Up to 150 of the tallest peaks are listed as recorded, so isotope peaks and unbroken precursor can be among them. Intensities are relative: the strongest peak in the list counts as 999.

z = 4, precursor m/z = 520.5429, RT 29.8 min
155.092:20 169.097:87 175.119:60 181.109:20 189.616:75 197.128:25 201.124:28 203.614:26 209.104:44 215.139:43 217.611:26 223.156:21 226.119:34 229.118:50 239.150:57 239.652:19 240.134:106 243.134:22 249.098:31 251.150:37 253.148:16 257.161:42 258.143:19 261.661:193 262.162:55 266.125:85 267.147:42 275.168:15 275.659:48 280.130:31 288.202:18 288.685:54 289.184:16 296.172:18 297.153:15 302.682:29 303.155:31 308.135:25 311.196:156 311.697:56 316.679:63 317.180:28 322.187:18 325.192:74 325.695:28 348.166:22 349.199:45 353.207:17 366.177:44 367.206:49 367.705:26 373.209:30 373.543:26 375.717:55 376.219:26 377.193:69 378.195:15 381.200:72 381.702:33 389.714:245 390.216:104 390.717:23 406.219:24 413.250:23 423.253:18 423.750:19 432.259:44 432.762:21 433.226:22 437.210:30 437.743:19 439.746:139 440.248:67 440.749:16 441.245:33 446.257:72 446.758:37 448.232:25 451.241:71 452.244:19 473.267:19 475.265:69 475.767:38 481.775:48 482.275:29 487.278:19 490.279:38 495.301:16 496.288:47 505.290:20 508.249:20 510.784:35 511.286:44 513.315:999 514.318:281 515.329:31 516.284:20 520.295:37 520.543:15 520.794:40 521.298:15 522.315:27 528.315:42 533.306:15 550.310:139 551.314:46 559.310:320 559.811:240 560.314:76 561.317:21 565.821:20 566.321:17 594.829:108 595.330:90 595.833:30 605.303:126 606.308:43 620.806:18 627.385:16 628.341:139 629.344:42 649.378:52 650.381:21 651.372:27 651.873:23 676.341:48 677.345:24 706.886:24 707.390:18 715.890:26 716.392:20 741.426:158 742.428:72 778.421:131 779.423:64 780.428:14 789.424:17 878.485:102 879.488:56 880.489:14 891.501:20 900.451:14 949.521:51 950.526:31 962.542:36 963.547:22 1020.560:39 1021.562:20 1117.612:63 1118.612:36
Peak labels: [(175.119, "y1 +R"), (288.202, "y2 +L"), (513.315, "y4 +PQ"), (257.161, "y4^2"), (628.341, "y5 +D"), (741.426, "y6 +L"), (878.485, "y7 +H"), (439.746, "y7^2"), (949.521, "y8 +A"), (475.265, "y8^2"), (1020.560, "y9 +A"), (510.784, "y9^2"), (1117.612, "y10 +P"), (559.310, "y10^2"), (373.209, "y10^3"), (594.829, "y11^2 +A"), (651.372, "y12^2 +I"), (715.890, "y13^2 +E"), (266.125, "b2 +HQ"), (451.241, "b3 +K[Carbamidomethyl]"), (550.310, "b4 +V"), (275.659, "b4^2"), (649.378, "b5 +V"), (325.192, "b5^2"), (778.421, "b6 +E"), (389.714, "b6^2"), (891.501, "b7 +I"), (446.257, "b7^2"), (962.542, "b8 +A"), (481.775, "b8^2"), (565.821, "b10^2 +PA"), (495.301, "y4-H2O"), (496.288, "y4-NH3"), (706.886, "y13-H2O^2"), (249.098, "b2-NH3"), (433.226, "b3-H2O"), (217.611, "b3-NH3^2"), (267.147, "b4-NH3^2"), (316.679, "b5-NH3^2"), (381.200, "b6-NH3^2"), (437.743, "b7-NH3^2"), (473.267, "b8-NH3^2"), (522.315, "a4"), (516.284, "precursor-NH3^4"), (520.543, "precursor^4"), (169.097, "int AP"), (181.109, "int AH-CO"), (201.124, "int VE-CO"), (209.104, "int AH"), (215.139, "int EI-CO"), (223.156, "int HL-CO"), (226.119, "int PQ"), (229.118, "int VE"), (240.134, "int APA"), (243.134, "int EI"), (251.150, "int HL"), (322.187, "int AHL"), (366.177, "int HLD"), (377.193, "int PAAH"), (413.250, "int QK[Carbamidomethyl]V"), (490.279, "int PAAHL"), (605.303, "int PAAHLD"), (317.180, "b5-NH3^2 M+1"), (325.695, "b5^2 M+1"), (373.543, "y10^3 M+1"), (378.195, "int PAAH M+1"), (381.702, "b6-NH3^2 M+1"), (390.216, "b6^2 M+1"), (390.717, "b6^2 M+2"), (440.248, "y7^2 M+1"), (440.749, "y7^2 M+2"), (446.758, "b7^2 M+1"), (452.244, "b3 M+1"), (475.767, "y8^2 M+1"), (482.275, "b8^2 M+1"), (511.286, "y9^2 M+1"), (514.318, "y4 M+1"), (551.314, "b4 M+1"), (559.811, "y10^2 M+1"), (560.314, "y10^2 M+2"), (566.321, "b10^2 M+1"), (595.330, "y11^2 M+1"), (595.833, "y11^2 M+2"), (606.308, "int PAAHLD M+1"), (629.344, "y5 M+1"), (650.381, "b5 M+1"), (651.873, "y12^2 M+1"), (707.390, "y13-H2O^2 M+1"), (716.392, "y13^2 M+1"), (742.428, "y6 M+1"), (779.423, "b6 M+1"), (780.428, "b6 M+2"), (879.488, "y7 M+1"), (880.489, "y7 M+2"), (950.526, "y8 M+1"), (963.547, "b8 M+1"), (1021.562, "y9 M+1"), (1118.612, "y10 M+1")]
Leading candidate: HQK[Carbamidomethyl]VVEIAPAAHLDPQLR - 0.85
PTMs: carbamidomethylation on K3
Calculated monoisotopic mass: 2078.1385 Da
Intensity explained: 78%
Source protein: Pyruvate carboxylase, mitochondrial (PC, P11498)
Order not fixed by the main ion series: H1-Q2, P15-Q16

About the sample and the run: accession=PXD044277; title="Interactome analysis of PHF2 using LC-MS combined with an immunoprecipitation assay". The biological source of the sample is Homo sapiens. Conditions of this sample: strain: HepG2; material: cells; genotype: overexpression of Flag/SBP-tagged PHF2; extract: streptavidin affinity pull-down; treatment: bait: Flag/SBP-PHF2. The peptides result from digestion with trypsin. Instrument and fragmentation method: Q Exactive, HCD.